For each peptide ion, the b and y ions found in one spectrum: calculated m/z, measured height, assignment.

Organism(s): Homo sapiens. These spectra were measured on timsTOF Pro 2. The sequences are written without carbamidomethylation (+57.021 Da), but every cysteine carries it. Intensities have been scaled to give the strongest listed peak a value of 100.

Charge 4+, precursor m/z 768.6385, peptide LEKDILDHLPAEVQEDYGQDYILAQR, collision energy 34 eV
300.695 57 y5^2+
303.178 34 y2
374.215 30 y3
482.759 81 b8^2+
487.299 66 y4
503.769 49 y8^2+
532.280 74 y9^2+
539.301 54 b9^2+
600.383 71 y5
613.812 42 y10^2+
687.867 42 b12^2+
737.401 54 b13^2+
763.446 74 y6
801.430 60 b14^2+
827.451 30 b7
865.952 100 b15^2+
878.473 62 y7
923.465 32 b16^2+
997.976 42 y17^2+
1004.997 40 b17^2+
1006.532 32 y8
1033.507 43 b18^2+
1063.553 39 y9
1077.594 35 b9
1097.537 20 b19^2+
1155.050 65 b20^2+
1226.616 26 y10
1236.582 42 b21^2+
1237.103 46 y21^2+
1293.124 26 b22^2+
1293.645 37 y22^2+
1341.643 5 y11
1473.795 32 b13

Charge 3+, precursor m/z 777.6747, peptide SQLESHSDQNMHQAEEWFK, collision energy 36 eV
216.098 40 b2
294.181 37 y2
329.182 100 b3
469.224 45 y7^2+
480.261 28 y3
537.754 26 y8^2+
609.303 35 y4
629.262 65 b11^2+
660.296 43 y10^2+
682.315 46 b6
724.325 20 y11^2+
738.346 31 y5
761.821 51 b13^2+
781.838 47 y12^2+
797.339 30 b14^2+
809.383 25 y6
825.354 28 y13^2+
861.860 41 b15^2+
884.374 27 b8
926.382 36 b16^2+
937.400 31 y15^2+
937.441 58 y7
1001.921 40 y16^2+
1012.433 18 b9
1058.463 37 y17^2+
1074.500 14 y8
1092.956 34 b18^2+
1126.476 34 b10
1319.584 25 y10

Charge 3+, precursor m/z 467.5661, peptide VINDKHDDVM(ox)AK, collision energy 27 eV
365.185 38 y3
416.187 58 y7^2+
464.254 31 y4
537.748 37 y9^2+
579.281 40 y5
594.769 100 y10^2+
651.311 70 y11^2+
694.308 35 y6
831.367 47 y7
937.437 13 b8
959.461 41 y8

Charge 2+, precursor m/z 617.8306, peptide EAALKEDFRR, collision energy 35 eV
272.124 55 b3
478.288 78 y3
642.346 53 b6
722.358 64 y5
757.373 92 b7
850.453 63 y6
963.537 100 y7
1060.542 52 b9

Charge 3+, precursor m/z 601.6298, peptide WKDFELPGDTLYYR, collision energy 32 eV
492.743 87 y8^2+
614.330 52 y4
706.320 23 b5
715.377 71 y5
819.404 100 b6
830.404 60 y6
887.426 76 y7
984.479 75 y8
1088.505 56 b9

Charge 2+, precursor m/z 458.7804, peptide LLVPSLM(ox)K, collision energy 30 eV
227.175 77 b2
294.148 37 y2
407.232 65 y3
494.264 67 y4
591.317 32 y5
690.385 46 y6
803.470 100 y7

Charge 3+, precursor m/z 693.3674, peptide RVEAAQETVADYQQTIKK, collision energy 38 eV
275.208 29 y2
328.180 37 b6^2+
373.232 31 y6^2+
385.219 9 b3
388.292 20 y3
392.701 50 b7^2+
443.225 46 b8^2+
454.764 19 y7^2+
456.257 40 b4
489.340 22 y4
512.277 42 y8^2+
527.294 72 b5
528.278 33 b10^2+
547.796 30 y9^2+
597.330 34 y10^2+
617.398 23 y5
647.854 50 y11^2+
655.352 57 b6
712.375 47 y12^2+
745.457 26 y6
784.395 51 b7
795.381 75 b14^2+
845.905 32 b15^2+
885.442 100 b8
908.520 34 y7
961.497 50 y17^2+
966.495 13 b17^2+
984.511 37 b9
1023.547 34 y8
1055.548 19 b10
1094.584 64 y9
1170.575 31 b11
1193.652 22 y10
1294.700 5 y11
1423.743 25 y12
1461.697 14 b13

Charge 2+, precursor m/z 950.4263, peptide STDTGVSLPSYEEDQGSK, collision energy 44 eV
561.251 100 b6
648.284 15 b7
761.368 89 b8
792.337 82 y7
955.400 22 y8
1042.432 48 y9
1139.485 34 y10
1252.569 15 y11
1339.601 50 y12
1438.670 51 y13

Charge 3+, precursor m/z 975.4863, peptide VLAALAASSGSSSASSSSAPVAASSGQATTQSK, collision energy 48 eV
284.197 47 b3
463.251 14 y4
468.318 48 b5
539.355 61 b6
610.392 56 b7
635.336 100 y6
666.841 58 y14^2+
697.424 63 b8
702.360 46 y15^2+
763.394 34 y7
784.456 86 b9
820.416 37 y8
841.478 58 b10
907.448 40 y9
994.480 50 y10
1065.517 69 y11
1102.574 18 b13
1136.554 29 y12
1235.623 36 y13
1260.643 58 b15
1332.675 35 y14

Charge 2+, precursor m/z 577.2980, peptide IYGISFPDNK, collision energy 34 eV
473.235 61 y4
620.304 54 y5
707.336 27 y6
820.420 42 y7
877.441 100 y8
893.440 51 b8
1040.505 48 y9

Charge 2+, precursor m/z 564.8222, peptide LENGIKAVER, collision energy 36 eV
357.177 100 b3
414.198 60 b4
772.468 89 y7
825.483 47 b8
1015.553 89 y9